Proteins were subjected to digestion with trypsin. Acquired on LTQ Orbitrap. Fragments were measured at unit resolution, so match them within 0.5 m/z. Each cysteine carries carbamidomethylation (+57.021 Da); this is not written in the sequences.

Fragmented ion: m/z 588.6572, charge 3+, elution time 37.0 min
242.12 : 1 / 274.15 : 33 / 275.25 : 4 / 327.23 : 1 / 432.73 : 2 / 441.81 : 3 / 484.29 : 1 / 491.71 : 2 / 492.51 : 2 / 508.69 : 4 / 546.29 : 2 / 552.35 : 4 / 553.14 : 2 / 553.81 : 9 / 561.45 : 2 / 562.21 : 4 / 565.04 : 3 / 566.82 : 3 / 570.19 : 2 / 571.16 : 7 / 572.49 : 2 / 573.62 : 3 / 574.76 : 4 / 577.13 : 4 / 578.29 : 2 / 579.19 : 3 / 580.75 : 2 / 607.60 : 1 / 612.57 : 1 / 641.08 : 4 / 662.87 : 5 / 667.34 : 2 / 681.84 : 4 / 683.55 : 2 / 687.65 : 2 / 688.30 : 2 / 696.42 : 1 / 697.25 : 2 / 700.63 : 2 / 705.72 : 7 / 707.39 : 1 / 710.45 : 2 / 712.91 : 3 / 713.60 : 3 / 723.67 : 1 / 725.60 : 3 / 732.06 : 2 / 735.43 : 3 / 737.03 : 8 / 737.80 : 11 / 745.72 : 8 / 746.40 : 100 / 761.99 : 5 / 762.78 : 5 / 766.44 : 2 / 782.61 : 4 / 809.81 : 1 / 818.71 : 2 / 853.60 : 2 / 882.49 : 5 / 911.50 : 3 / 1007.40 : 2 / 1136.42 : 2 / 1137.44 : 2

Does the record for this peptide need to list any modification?
The answer is no.

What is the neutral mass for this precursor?
That works out to 1762.950 Da: (m/z − 1.00728) × 3.

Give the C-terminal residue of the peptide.
Arginine, written R.

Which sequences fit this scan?
AGLLEKLKETEYDVR, secure

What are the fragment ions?
274.15 is y2; 552.35 is y4; 577.13 is y9^2+; 641.08 is y10^2+; 705.72 is y11^2+; 725.60 is b7; 737.80 is b13-NH3^2+; 745.72 is b13^2+; 761.99 is y12^2+; 782.61 is y6; 911.50 is y7

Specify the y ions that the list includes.
y2, y4, y6, y7, y9, y10, y11 and y12.

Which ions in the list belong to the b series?
b7 and b13.

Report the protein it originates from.
Arginase-1 (Arg1, Q61176), residues 34 to 48.

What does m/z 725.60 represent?
m/z 725.60 corresponds to b7, i.e. the first 7 residues (AGLLEKL), charge 1+.